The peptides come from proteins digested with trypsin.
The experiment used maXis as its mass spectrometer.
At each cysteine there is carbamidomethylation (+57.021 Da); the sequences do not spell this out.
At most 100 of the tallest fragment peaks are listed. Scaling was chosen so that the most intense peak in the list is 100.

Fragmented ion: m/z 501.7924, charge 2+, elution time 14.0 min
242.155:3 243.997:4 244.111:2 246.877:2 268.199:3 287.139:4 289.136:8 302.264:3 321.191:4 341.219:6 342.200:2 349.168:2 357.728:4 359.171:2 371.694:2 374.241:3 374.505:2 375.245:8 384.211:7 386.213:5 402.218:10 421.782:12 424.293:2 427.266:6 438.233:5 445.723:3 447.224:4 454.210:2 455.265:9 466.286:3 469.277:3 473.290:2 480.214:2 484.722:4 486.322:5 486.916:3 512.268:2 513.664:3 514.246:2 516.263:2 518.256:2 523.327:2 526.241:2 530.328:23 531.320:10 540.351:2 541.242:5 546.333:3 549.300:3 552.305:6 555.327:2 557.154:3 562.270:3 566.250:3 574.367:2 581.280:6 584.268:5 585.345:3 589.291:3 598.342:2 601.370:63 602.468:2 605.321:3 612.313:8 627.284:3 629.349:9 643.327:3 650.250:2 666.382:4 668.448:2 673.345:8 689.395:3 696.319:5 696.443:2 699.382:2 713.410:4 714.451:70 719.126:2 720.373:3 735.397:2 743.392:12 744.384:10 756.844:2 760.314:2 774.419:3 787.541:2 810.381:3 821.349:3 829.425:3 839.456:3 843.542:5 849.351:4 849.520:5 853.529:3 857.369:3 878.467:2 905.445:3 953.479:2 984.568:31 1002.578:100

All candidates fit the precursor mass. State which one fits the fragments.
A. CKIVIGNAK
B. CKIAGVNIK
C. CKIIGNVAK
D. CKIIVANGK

B
b and y ions matched: 6 for A, 10 for B, 6 for C and 6 for D.

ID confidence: confident
What each peak is: b2 at 289.136, internal IAGV at 341.219, y7++ at 357.728, y3 at 374.241, b3-H2O at 384.211, b3 at 402.218, y8++ at 421.782, b5-H2O at 512.268, y5 at 530.328, y6 at 601.370, b6-NH3 at 612.313, b6 at 629.349, y7 at 714.451, b7 at 743.392, b8-NH3 at 839.456, p at 1002.578